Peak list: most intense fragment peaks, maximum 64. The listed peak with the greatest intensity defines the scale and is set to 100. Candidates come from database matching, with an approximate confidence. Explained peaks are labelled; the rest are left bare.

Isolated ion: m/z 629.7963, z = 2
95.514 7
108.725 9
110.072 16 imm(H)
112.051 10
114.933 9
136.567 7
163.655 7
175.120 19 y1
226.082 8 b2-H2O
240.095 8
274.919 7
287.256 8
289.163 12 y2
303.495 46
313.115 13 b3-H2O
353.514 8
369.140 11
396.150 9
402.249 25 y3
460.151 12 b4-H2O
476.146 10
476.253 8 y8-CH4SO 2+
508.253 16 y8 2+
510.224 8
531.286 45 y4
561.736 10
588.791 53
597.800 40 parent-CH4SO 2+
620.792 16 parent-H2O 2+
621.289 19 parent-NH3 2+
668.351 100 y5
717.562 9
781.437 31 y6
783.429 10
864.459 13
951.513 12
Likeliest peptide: ENSM[Oxidation]IHELNR, secure, 99%
Mods: oxidation on M4 | Chemical formula: C50H83N17O19S | Calculated monoisotopic mass: 1257.5772 Da | Precursor mass error: +0.7 ppm | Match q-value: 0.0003

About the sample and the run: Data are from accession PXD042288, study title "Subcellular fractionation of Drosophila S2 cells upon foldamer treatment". The sample was obtained from Drosophila melanogaster. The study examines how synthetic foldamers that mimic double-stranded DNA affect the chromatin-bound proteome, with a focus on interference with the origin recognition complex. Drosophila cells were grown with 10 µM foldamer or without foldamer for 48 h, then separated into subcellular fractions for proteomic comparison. Experimental condition: material: cultured cells; medium: Schneider's Drosophila medium; time: 48 h. Enzyme: trypsin. How were the spectra acquired? On Q Exactive HF, using HCD.